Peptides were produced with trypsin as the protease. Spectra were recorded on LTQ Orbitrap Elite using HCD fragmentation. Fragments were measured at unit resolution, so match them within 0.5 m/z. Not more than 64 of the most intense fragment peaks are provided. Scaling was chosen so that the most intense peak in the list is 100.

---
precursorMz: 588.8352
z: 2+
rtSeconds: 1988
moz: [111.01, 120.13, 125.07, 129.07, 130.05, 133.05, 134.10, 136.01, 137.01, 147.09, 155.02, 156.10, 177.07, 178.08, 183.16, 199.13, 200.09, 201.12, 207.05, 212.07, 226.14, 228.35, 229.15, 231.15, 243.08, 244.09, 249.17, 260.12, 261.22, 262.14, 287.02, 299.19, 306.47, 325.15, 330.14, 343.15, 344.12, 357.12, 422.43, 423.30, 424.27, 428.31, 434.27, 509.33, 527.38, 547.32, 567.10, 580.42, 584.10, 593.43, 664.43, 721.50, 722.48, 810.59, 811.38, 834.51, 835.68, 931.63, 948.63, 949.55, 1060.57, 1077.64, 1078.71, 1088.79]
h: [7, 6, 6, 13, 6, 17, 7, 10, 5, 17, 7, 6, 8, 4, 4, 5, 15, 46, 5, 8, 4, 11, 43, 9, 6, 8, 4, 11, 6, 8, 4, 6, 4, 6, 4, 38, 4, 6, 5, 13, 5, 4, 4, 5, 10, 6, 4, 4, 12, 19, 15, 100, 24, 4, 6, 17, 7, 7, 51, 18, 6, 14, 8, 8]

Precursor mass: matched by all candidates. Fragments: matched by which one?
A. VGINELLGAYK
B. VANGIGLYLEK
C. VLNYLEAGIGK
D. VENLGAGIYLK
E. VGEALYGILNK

Option D, VENLGAGIYLK. A count of matched b and y ions gives 3 for A, 4 for B, 3 for C, 12 for D and 4 for E.

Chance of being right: 99%
Identified fragments:
* 129.07 = y1-H2O
* 136.01 = immonium Y
* 147.09 = y1
* 201.12 = a2
* 229.15 = b2
* 260.12 = y2
* 325.15 = b3-H2O
* 343.15 = b3
* 423.30 = y3
* 428.31 = a4
* 593.43 = y5
* 664.43 = y6
* 721.50 = y7
* 722.48 = y7 M+1
* 834.51 = y8
* 835.68 = y8 M+1
* 931.63 = y9-NH3
* 948.63 = y9
* 949.55 = y9 M+1
* 1060.57 = y10-NH3
* 1077.64 = y10
* 1078.71 = y10 M+1